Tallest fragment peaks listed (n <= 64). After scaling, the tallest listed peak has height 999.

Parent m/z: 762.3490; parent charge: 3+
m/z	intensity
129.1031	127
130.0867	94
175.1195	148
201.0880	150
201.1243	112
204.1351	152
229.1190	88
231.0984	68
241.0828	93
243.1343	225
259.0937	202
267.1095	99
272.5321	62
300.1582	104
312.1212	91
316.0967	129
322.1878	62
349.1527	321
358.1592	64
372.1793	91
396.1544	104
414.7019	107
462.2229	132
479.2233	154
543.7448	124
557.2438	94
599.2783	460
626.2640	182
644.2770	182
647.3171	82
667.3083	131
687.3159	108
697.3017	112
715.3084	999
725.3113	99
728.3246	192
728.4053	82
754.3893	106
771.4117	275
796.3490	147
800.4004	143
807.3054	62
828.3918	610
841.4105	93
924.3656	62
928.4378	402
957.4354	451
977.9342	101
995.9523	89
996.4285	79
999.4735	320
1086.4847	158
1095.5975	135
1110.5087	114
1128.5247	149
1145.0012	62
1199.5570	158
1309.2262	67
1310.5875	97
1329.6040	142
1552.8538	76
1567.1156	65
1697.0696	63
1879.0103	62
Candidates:
1) (ac)-C(cam)EIQAALEEAEASLEHEEGK, 50%
2) (ac)-C(cam)ELQAALEEAEASLEHEEGK, 50%
Measured neutral mass: 2284.025 Da
Explained peaks (top candidate): [(715.3084, "b6"), (828.3918, "b7"), (599.2783, "y5"), (957.4354, "b8"), (928.4378, "y8"), (999.4735, "y9"), (243.1343, "EI internal"), (259.0937, "EE internal"), (728.3246, "y6"), (626.2640, "b5-H2O"), (644.2770, "b5"), (1199.5570, "y11"), (1086.4847, "b9"), (204.1351, "y2"), (201.0880, "EA internal"), (1128.5247, "y10"), (800.4004, "a7"), (462.2229, "y4"), (129.1031, "y1-H2O"), (1110.5087, "y10-H2O"), (201.1243, "SL internal"), (697.3017, "b6-H2O"), (687.3159, "a6"), (396.1544, "EHE internal"), (267.1095, "EH internal"), (1310.5875, "y12-H2O"), (130.0867, "y1-NH3"), (841.4105, "y7"), (241.0828, "EE-H2O internal"), (372.1793, "LEE internal"), (231.0984, "EE-CO internal")]

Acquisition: Organism(s): Homo sapiens. Sample conditions: clinical group: histologically normal; time: adult; material: esophagus; extract: basic reversed-phase peptide fractionation; method: basic reversed-phase fractionation, LTQ Orbitrap Elite; fraction: 22. Proteins were cut into peptides with trypsin. Note that fragmentation was by HCD.